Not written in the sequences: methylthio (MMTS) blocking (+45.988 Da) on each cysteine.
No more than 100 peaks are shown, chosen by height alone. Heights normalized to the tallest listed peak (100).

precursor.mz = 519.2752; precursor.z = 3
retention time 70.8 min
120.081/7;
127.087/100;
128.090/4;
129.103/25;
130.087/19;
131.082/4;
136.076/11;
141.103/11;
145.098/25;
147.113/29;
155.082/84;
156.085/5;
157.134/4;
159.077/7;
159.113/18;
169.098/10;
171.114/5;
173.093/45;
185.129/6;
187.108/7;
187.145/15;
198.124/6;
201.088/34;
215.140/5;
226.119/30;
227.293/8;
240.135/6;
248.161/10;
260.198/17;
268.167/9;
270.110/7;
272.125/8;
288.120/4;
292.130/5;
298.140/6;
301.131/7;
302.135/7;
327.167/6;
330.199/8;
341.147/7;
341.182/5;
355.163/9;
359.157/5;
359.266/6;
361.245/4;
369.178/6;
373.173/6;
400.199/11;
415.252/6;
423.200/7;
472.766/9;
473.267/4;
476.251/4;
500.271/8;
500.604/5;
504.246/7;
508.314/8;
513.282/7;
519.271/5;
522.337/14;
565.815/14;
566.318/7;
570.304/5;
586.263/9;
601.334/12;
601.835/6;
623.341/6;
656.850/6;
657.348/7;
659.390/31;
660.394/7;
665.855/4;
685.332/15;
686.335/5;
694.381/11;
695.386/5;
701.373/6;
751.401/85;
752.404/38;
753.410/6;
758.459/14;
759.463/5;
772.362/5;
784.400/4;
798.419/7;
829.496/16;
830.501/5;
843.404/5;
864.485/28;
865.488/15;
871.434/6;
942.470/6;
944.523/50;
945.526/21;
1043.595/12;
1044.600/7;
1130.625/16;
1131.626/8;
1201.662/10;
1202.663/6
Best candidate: GPAEASVDAVHYVLK, probability 0.99
Formula: C70H110N18O22
Calculated monoisotopic mass: 1554.8042 Da
Explained intensity: 68%
Cleavages seen: 13 of 14
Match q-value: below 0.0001
Order not fixed by the main ion series: H11-Y12
Marked peaks: a2 = 127.087; a2 iso1 = 128.090; y1-H2O = 129.103; y1-NH3 = 130.087; internal AS-CO = 131.082; immonium Y = 136.076; internal PA-CO = 141.103; y1 = 147.113; b2 = 155.082; b2 iso1 = 156.085; internal AS = 159.077; internal SV-CO = 159.113; internal PA = 169.098; internal AV = 171.114; internal AE-CO = 173.093; internal SV = 187.108; a3 = 198.124; internal AE = 201.088; b3 = 226.119; y2 = 260.198; internal EAS-H2O = 270.110; internal AEA = 272.125; internal EAS = 288.120; internal PAE = 298.140; internal HY = 301.131; internal SVD = 302.135; a4 = 327.167; y5 2+ = 330.199; b4 = 355.163; internal AEAS = 359.157; y3 = 359.266; internal PAEA = 369.178; internal ASVD = 373.173; internal VHY = 400.199; y7 2+ = 415.252; internal DAVH = 423.200; y8 2+ = 472.766; y8 2+ iso1 = 473.267; y14 3+ = 500.271; y14 3+ iso1 = 500.604; internal HYVL = 513.282; y10 2+ = 565.815; y10 2+ iso1 = 566.318; y11 2+ = 601.334; y11 2+ iso1 = 601.835; y12-H2O 2+ = 656.850; y12-NH3 2+ = 657.348; y5 = 659.390; y5 iso1 = 660.394; y12 2+ = 665.855; y13 2+ = 701.373; y6 = 758.459; y6 iso1 = 759.463; y7 = 829.496; y7 iso1 = 830.501; y8 = 944.523; y8 iso1 = 945.526; y9 = 1043.595; y9 iso1 = 1044.600; y10 = 1130.625; y10 iso1 = 1131.626; y11 = 1201.662; y11 iso1 = 1202.663

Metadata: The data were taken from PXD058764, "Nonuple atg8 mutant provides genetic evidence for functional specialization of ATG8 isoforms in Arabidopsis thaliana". This sample is of Arabidopsis thaliana origin. The sample: strain: Col-0; material: seedlings, 7-day-old; extract: streptavidin pull-down of biotinylated proteins, on-bead trypsin digest. Protease: trypsin. The peptide ions were fragmented by HCD; the mass spectrometer was Orbitrap Exploris 480.